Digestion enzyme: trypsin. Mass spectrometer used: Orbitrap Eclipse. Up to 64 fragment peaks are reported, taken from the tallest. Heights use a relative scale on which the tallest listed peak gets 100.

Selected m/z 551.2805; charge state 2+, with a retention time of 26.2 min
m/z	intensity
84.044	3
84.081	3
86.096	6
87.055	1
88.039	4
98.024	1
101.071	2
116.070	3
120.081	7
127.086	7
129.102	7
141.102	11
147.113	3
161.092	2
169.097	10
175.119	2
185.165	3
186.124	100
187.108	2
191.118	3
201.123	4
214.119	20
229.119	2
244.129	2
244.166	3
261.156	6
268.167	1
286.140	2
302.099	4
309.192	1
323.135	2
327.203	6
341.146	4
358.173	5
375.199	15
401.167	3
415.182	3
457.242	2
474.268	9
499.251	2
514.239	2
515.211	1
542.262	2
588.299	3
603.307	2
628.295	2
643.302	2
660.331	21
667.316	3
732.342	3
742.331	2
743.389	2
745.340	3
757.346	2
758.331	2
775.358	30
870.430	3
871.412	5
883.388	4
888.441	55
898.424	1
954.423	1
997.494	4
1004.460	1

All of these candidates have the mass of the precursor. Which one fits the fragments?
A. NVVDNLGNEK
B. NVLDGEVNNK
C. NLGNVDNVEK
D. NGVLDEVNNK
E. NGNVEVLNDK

Answer: B, NVLDGEVNNK. Compare the matched b and y ions: 4 for A, 12 for B, 1 for C, 7 for D and 1 for E.

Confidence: firm
Peak labels: E-H2O immonium = 84.044; K-NH3 immonium = 84.081; L/I immonium = 86.096; a1+ = 87.055; D immonium = 88.039; y1-H2O+ = 129.102; y1+ = 147.113; a2+ = 186.124; internal LD-CO = 201.123; b2+ = 214.119; internal LD = 229.119; y2-NH3+ = 244.129; y2+ = 261.156; internal LDG = 286.140; internal DGE = 302.099; b3-H2O+ = 309.192; b3+ = 327.203; y3-NH3+ = 358.173; y3+ = 375.199; internal DGEV = 401.167; internal LDGE = 415.182; y4-NH3+ = 457.242; y4+ = 474.268; b5+ = 499.251; y5+ = 603.307; b6+ = 628.295; y6-NH3+ = 643.302; y6+ = 660.331; y7-H2O+ = 757.346; y7-NH3+ = 758.331; y7+ = 775.358; y8-H2O+ = 870.430; y8-NH3+ = 871.412; y8+ = 888.441